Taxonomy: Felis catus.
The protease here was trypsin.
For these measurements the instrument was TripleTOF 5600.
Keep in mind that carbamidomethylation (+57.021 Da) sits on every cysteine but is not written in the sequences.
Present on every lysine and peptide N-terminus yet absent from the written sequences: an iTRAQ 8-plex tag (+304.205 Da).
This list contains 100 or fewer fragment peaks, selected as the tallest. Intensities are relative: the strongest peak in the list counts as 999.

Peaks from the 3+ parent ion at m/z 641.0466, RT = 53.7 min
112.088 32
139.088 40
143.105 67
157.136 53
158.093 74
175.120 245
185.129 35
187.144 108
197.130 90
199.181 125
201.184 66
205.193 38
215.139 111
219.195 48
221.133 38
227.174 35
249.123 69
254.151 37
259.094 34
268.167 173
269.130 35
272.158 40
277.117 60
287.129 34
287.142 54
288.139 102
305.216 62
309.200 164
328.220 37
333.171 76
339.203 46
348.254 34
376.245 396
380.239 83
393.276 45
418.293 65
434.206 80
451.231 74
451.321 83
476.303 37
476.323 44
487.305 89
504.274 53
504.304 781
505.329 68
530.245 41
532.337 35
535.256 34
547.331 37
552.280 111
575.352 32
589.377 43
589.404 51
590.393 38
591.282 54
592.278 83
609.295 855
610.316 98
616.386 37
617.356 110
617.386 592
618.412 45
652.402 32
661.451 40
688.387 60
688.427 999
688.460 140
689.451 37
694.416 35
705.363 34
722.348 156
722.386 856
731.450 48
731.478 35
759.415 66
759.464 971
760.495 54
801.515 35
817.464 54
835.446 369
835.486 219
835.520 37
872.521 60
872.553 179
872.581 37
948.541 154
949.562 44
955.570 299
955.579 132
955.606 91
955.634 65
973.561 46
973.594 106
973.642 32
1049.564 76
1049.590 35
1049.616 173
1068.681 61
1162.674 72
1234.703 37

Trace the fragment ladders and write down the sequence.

Precursor m/z 641.0466 at 3+ works out to 1920.118 Da neutral mass.

Here is the y series, read from the C-terminus and starting from water plus a proton (19.018):
y1 175.120: +156.102 = R
y3 451.231: +276.111 = a gap that fits E + F (order open)
y4 552.280: +101.049 = T
y5 609.295: +57.015 = G
y6 722.386: +113.091 = L/I
y8 948.541: +226.155 = a gap consistent with L/I + L/I
y9 1049.590: +101.049 = T
y10 1162.674: +113.084 = L/I
MH+ exceeds the last y ion by 758.45, corresponding to residues not identified by this step

b ions read from the N-terminal end; the starting point is a proton (1.007):
b1 376.245: +375.238 = A with the terminal +304.21
b2 504.304: +128.059 = Q
b3 617.386: +113.082 = L/I
b4 688.427: +71.041 = A
b5 759.464: +71.037 = A
b6 872.553: +113.089 = L/I
b7 973.594: +101.041 = T

From these steps alone: AQLAALT{226.155}LGT{276.111}R. L is written for L/I.

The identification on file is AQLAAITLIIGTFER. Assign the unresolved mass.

226.155: LI, 226.168 by calculation
276.111: FE, 276.111 by calculation
The peptide's calculated mass is 1920.135 Da.

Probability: 99%
Labelled peaks: y1-17 at 158.093; y1 at 175.120; int LA at 185.129; int IT-28 at 187.144; int LI-28 at 199.181; int IT at 215.139; int LI at 227.174; int TF at 249.123; int IGT at 272.158; int FE at 277.117; y2-17 at 287.129; int ITL at 328.220; a1 at 348.254; b1 at 376.245; y3-17 at 434.206; y3 at 451.231; a2 at 476.303; b2 at 504.304; y4-17 at 535.256; y4 at 552.280; a3 at 589.404; y5-18 at 591.282; y5-17 at 592.278; y5 at 609.295; y11^2 at 617.356; b3 at 617.386; b4 at 688.427; y6-17 at 705.363; y6 at 722.386; b5 at 759.464; y7-18 at 817.464; b6 at 872.553; y8 at 948.541; b7-18 at 955.579; b7 at 973.594; y9 at 1049.590; b8-18 at 1068.681; y10 at 1162.674